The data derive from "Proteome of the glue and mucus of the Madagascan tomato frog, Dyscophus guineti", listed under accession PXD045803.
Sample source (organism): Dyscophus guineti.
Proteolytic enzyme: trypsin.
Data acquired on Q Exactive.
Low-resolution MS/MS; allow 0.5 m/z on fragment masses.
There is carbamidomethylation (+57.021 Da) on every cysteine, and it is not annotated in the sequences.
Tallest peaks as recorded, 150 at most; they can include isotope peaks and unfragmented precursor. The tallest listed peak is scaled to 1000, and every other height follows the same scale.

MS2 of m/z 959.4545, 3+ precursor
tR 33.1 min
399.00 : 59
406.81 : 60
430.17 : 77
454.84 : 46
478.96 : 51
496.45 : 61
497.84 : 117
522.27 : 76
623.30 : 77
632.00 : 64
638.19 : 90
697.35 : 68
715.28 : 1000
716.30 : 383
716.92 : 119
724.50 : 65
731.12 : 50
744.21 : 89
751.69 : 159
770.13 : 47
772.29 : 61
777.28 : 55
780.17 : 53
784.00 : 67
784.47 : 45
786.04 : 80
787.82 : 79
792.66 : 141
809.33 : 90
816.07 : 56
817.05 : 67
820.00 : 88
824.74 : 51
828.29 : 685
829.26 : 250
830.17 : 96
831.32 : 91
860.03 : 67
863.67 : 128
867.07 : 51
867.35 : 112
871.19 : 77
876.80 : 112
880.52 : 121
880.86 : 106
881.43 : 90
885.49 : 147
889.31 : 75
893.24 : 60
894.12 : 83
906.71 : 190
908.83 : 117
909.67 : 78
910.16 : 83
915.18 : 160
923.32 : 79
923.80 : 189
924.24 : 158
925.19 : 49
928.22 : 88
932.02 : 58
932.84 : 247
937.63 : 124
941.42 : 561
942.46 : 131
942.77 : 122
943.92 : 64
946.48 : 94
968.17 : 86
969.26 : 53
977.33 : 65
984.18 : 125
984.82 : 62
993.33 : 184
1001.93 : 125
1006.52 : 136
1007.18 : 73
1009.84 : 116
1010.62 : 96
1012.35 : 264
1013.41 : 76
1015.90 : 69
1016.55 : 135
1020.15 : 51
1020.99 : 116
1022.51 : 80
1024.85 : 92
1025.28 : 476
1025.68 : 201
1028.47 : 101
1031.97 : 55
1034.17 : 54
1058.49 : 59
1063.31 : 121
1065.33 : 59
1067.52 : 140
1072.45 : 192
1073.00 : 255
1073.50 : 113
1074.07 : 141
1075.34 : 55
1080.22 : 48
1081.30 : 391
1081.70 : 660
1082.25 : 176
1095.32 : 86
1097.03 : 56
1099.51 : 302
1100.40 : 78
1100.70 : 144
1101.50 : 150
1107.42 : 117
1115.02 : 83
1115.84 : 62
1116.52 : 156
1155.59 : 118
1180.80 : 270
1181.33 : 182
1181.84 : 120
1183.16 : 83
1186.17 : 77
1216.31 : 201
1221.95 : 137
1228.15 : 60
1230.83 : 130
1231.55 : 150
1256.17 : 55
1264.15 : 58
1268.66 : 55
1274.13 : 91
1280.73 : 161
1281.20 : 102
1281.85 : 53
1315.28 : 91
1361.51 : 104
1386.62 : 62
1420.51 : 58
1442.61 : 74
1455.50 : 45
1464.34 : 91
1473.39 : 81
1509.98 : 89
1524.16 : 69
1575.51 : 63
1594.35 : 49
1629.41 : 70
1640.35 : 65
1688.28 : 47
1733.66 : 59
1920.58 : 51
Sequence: SDITVMSSSYKGDSGDM[Oxidation]SAILPVDSLGK, probability 50%; SDITVM[Oxidation]SSSYKGDSGDMSAILPVDSLGK, probability 40%
The doubt is over which residue is modified.
From protein: PRIT domain-containing protein (A0AAU7BBB6)
Location: 2076-2103
Neutral mass: 2875.342 Da
What each peak is (top candidate): 715.28 y7 | 828.29 y8 | 1081.70 b21²⁺ | 941.42 y9 | 1025.28 b20²⁺ | 716.30 y7 isotope | 1099.51 y11 | 1180.80 y23²⁺ | 1012.35 y10 | 829.26 y8 isotope | 932.84 b18²⁺ | 1072.45 b21-H2O²⁺ or y21²⁺ | 923.80 b18-H2O²⁺ | 942.46 y9 isotope | 1361.51 y13 | 1281.20 y25²⁺ | 1028.47 y20²⁺ | 744.21 y22³⁺ or y15-H2O²⁺ | 968.17 b19²⁺ | 1100.40 y11 isotope | 1013.41 y10 isotope | 889.31 b17²⁺ | 697.35 y7-H2O | 984.82 y19²⁺